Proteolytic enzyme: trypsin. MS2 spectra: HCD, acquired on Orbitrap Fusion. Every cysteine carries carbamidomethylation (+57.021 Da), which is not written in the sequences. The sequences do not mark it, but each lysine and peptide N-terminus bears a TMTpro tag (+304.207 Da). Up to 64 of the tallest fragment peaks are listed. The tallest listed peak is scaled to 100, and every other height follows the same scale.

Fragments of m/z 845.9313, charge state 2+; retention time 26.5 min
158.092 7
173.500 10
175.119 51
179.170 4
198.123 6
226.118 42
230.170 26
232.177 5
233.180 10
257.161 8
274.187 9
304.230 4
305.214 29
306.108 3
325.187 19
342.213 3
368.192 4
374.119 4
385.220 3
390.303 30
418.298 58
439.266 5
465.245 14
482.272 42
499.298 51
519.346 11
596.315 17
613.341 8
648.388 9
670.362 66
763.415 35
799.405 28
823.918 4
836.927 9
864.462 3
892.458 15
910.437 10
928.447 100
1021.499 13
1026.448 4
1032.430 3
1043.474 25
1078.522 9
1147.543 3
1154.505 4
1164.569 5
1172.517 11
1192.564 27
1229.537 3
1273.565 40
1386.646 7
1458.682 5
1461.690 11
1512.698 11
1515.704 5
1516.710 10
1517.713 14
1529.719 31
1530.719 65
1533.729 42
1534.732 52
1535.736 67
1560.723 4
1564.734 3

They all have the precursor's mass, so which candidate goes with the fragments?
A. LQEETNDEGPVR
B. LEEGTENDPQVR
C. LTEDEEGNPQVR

C. A count of matched b and y ions gives 4 for A, 6 for B and 18 for C.

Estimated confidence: near certain
Labelled peaks: y1-17 (158.092); y1 (175.119); internal PQ-28 (198.123); internal PQ (226.118); y2-17 (257.161); y2 (274.187); whole tag (305.214); internal PQV (325.187); internal EDE (374.119); y3-17 (385.220); a1 (390.303); b1 (418.298); y4-17 (482.272); y4 (499.298); b2 (519.346); y5-17 (596.315); y5 (613.341); b3 (648.388); y6 (670.362); b4 (763.415); y7 (799.405); parent-18(2+) (836.927); a5 (864.462); b5 (892.458); y8-18 (910.437); y8 (928.447); b6 (1021.499); y9-17 (1026.448); y9 (1043.474); b7 (1078.522); y10-18 (1154.505); a8 (1164.569); y10 (1172.517); b8 (1192.564); y11 (1273.565)